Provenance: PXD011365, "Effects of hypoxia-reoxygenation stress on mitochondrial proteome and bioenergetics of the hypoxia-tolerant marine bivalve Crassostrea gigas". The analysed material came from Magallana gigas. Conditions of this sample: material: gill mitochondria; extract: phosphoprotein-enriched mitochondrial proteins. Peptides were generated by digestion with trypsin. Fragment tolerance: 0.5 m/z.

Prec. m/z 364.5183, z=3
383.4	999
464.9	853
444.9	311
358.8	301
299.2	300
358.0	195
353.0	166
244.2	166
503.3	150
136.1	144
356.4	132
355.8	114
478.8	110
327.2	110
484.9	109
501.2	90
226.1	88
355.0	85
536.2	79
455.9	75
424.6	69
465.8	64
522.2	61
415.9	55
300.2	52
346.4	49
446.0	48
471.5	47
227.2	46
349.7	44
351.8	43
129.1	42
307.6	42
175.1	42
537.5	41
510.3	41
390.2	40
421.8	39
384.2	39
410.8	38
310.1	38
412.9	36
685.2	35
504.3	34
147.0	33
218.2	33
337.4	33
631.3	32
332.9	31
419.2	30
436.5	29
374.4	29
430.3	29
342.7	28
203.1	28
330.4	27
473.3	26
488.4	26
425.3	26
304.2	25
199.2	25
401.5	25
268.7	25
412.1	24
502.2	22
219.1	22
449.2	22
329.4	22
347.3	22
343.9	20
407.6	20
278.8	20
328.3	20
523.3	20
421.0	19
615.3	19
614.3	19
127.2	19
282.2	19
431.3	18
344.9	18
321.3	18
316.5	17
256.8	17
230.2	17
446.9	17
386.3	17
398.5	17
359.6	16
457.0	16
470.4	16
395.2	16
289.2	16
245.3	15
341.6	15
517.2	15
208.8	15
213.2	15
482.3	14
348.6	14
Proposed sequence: YYTKYEPK
Assignment confidence: confident, 99%
Other candidates: none in contention
Monoisotopic mass: 1090.5335 Da
Precursor error: -0.4 ppm
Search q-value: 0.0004
Observed mass: 1090.533 Da
Stretches of unproven order: T3-K4, Y5-E6
Explained peaks:
- immonium Y, 136.1
- y1+, 147.0
- y2-H2O+, 226.1
- y2+, 244.2
- a2+, 299.2
- b2+, 327.2
- precursor-H2O+++, 358.8
- y6++, 383.4
- y7++, 464.9
- y4+, 536.2